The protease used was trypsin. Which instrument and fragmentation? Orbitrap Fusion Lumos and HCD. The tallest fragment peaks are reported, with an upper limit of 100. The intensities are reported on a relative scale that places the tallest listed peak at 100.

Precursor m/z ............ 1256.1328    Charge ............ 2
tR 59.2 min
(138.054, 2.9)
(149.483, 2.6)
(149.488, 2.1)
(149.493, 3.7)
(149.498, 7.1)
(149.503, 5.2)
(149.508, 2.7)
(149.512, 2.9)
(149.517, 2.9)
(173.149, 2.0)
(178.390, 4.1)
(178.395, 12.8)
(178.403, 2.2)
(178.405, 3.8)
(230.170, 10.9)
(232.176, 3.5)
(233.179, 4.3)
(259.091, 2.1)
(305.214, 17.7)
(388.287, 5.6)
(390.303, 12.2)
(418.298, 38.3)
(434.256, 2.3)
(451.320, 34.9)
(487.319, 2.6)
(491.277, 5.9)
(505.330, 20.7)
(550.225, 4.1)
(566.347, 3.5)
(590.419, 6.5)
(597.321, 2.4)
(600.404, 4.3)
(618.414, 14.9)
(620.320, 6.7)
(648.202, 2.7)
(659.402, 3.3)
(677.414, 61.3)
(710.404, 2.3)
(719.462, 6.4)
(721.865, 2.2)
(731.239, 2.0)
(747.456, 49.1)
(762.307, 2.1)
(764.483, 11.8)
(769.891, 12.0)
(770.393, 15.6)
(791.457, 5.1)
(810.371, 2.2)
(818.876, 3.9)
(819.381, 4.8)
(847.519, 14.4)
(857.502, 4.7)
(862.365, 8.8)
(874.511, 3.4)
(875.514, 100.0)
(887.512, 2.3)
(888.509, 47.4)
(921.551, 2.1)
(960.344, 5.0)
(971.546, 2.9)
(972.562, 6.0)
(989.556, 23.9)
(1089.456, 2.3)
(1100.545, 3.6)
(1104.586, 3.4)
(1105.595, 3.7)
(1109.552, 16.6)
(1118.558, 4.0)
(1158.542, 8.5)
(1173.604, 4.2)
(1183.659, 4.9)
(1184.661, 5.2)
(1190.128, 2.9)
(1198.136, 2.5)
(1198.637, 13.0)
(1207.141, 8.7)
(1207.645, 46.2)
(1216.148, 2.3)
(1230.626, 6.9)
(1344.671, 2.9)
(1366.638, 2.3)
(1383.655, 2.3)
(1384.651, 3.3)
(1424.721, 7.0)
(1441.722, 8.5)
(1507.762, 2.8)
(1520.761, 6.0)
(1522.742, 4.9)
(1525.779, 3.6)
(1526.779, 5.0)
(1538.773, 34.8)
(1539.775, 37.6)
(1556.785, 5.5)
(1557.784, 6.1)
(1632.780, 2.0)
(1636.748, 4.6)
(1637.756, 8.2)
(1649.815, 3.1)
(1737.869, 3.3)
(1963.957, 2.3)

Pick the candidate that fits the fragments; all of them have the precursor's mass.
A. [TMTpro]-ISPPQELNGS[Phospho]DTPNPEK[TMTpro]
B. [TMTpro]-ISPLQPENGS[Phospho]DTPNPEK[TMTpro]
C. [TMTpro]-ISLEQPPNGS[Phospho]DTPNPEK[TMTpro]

Choice C, [TMTpro]-ISLEQPPNGS[Phospho]DTPNPEK[TMTpro]. In terms of matched b and y ions, the counts are 9 for A, 9 for B and 15 for C.

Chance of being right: 99%
Peak labels: 305.214 tag ion | 390.303 a1 | 418.298 b1 | 451.320 y1 | 487.319 b2-H2O | 505.330 b2 | 590.419 a3 | 600.404 b3-H2O | 618.414 b3 | 648.202 int. PPNGS[Phospho]D | 659.402 y3-H2O | 677.414 y3 | 719.462 a4 | 747.456 b4 | 769.891 y12-H3PO4 2+ | 770.393 y12-H3PO4 2+ isotope | 791.457 y4 | 810.371 y12-NH3 2+ | 818.876 y12 2+ | 819.381 y12 2+ isotope | 847.519 a5 | 857.502 b5-H2O | 875.514 b5 | 888.509 y5 | 971.546 y6-H2O | 972.562 b6 | 989.556 y6 | 1104.586 y7 | 1105.595 y7 isotope | 1173.604 y8-H3PO4 | 1183.659 b8 | 1184.661 b8 isotope | 1207.141 prec-H3PO4 2+ | 1230.626 y9-H3PO4 | 1344.671 y10-H3PO4 | 1424.721 b11-H3PO4 | 1441.722 y11-H3PO4 | 1525.779 b12-H3PO4 | 1526.779 b12-H3PO4 isotope | 1538.773 y12-H3PO4 | 1539.775 y12-H3PO4 isotope | 1636.748 y12 | 1637.756 y12 isotope